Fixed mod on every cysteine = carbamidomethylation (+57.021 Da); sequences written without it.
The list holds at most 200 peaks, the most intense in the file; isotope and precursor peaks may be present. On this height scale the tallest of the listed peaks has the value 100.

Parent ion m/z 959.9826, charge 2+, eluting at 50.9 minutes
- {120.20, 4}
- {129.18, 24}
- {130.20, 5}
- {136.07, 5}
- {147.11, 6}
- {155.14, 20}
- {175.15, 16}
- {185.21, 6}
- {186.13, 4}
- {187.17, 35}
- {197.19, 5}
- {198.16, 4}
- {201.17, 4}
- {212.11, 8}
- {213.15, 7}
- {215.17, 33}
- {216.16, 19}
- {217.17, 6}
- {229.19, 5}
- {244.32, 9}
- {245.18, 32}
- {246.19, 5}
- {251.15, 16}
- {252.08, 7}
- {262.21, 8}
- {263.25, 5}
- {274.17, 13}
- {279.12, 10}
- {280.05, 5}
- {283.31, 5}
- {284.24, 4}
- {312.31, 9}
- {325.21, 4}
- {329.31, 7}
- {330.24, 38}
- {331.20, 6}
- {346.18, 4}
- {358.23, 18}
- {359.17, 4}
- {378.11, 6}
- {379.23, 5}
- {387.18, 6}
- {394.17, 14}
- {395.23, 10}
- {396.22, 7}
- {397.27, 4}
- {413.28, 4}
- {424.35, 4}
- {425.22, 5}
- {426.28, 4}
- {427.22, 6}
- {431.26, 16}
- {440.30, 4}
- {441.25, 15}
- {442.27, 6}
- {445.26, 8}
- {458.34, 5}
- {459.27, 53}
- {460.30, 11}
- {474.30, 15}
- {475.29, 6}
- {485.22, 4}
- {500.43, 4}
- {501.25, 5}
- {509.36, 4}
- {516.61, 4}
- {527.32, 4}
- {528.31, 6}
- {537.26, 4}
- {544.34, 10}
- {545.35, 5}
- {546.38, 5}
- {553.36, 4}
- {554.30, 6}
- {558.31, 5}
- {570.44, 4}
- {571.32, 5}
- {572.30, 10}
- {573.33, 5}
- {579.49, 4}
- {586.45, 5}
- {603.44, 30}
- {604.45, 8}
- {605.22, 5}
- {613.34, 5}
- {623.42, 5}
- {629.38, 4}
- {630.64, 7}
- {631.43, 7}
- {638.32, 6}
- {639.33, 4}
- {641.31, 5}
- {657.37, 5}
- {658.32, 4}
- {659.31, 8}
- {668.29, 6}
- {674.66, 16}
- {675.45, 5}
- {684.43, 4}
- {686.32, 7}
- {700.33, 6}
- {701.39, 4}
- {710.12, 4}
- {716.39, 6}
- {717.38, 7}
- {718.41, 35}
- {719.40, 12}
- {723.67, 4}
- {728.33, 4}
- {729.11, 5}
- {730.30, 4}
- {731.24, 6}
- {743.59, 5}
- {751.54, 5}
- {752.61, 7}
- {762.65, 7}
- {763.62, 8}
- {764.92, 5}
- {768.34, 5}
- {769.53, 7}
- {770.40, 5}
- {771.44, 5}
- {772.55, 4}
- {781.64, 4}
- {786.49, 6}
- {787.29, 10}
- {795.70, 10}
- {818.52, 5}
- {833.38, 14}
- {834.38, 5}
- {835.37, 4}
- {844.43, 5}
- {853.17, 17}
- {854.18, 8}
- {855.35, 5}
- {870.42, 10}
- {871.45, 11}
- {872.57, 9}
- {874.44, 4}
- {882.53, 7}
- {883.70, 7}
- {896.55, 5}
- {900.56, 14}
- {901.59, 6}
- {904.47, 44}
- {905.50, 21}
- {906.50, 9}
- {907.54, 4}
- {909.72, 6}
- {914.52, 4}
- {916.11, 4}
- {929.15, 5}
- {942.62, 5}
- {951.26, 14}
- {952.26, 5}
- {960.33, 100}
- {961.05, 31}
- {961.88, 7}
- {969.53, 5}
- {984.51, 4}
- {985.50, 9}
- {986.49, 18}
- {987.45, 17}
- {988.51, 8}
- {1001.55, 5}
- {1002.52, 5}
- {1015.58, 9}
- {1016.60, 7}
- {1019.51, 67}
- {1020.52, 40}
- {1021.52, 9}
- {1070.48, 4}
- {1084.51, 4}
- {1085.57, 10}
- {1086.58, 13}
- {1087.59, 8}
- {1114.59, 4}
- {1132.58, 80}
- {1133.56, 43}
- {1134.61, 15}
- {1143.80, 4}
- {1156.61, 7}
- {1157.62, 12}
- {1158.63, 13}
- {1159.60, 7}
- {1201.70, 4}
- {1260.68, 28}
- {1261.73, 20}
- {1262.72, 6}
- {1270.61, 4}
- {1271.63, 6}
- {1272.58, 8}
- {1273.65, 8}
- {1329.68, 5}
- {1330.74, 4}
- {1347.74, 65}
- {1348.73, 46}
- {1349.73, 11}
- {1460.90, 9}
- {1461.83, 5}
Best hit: TLDEISKLDADDESLVR (prob. 99%)
Precursor mass error: -1.3 ppm; Intensity explained: 47%; Cleavages seen: 14 of 16; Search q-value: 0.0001; Residues whose order the peaks leave open: T1-L2, S14-L15
Ions assigned: 175.15 y1 | 187.17 a2 | 197.19 b2-H2O | 215.17 b2 | 274.17 y2 | 330.24 b3 | 431.26 a4 | 441.25 b4-H2O | 442.27 b4-H2O+i | 459.27 b4 | 460.30 b4+i | 474.30 y4 | 475.29 y4+i | 544.34 a5 | 554.30 b5-H2O | 572.30 b5 | 573.33 b5+i | 603.44 y5 | 604.45 y5+i | 641.31 b6-H2O | 659.31 b6 | 718.41 y6 | 719.40 y6+i | 769.53 b7-H2O | 833.38 y7 | 834.38 y7+i | 853.17 y15²⁺ | 882.53 b8-H2O | 900.56 b8 | 901.59 b8+i | 904.47 y8 | 905.50 y8+i | 951.26 precursor-H2O²⁺ | 1001.55 y9-H2O | 1015.58 b9 | 1016.60 b9+i | 1019.51 y9 | 1020.52 y9+i | 1086.58 b10 | 1087.59 b10+i | 1114.59 y10-H2O | 1132.58 y10 | 1133.56 y10+i | 1201.70 b11 | 1260.68 y11 | 1261.73 y11+i | 1329.68 y12-H2O | 1347.74 y12 | 1348.73 y12+i | 1460.90 y13 | 1461.83 y13+i

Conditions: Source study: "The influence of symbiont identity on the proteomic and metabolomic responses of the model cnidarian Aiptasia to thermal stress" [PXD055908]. Sample: Exaiptasia diaphana. Conditions of this sample: material: host tissue fraction (symbionts removed). Proteins were cut into peptides with trypsin. Precursors were fragmented using HCD; instrument: Orbitrap Fusion Lumos. Expect fragment mass errors of up to 0.5 m/z.